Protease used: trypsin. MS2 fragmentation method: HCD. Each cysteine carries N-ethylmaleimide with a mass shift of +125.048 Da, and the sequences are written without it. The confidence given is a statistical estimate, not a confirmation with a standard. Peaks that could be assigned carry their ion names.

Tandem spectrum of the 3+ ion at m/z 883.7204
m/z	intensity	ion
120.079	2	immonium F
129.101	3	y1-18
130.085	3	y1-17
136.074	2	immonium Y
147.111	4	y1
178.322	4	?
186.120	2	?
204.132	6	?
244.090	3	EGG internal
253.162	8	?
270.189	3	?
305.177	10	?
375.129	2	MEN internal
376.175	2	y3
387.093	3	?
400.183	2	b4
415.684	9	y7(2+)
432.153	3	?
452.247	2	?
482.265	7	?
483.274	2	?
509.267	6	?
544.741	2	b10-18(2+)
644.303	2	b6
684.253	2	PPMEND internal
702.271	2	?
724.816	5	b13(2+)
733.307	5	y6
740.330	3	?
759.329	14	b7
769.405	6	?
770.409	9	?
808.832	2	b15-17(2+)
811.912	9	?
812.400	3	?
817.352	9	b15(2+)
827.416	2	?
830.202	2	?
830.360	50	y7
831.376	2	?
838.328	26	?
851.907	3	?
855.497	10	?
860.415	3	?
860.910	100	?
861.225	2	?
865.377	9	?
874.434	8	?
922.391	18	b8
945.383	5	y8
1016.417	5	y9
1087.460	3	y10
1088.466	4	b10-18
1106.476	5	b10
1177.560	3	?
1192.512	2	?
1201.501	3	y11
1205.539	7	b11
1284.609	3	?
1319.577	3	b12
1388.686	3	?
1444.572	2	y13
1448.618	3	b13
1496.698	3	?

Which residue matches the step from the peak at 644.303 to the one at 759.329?
Peak-to-peak difference 115.026; matches aspartate (D), residue mass 115.027.

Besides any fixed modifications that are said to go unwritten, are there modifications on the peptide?
The answer is no.

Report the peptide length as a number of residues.
24 residues long.

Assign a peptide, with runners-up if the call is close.
REGGPFDYPSVNENAADPPMENDK (99%)

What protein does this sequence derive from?
Eukaryotic translation initiation factor 3 subunit D (FGENESH: predicted gene_5.16, A0A0K3CDI2, Rhodotorula toruloides), residues 326 to 349.

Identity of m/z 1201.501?
The peak at m/z 1201.501 is the ion y11, which here means the last 11 residues (NAADPPMENDK), charge 1+.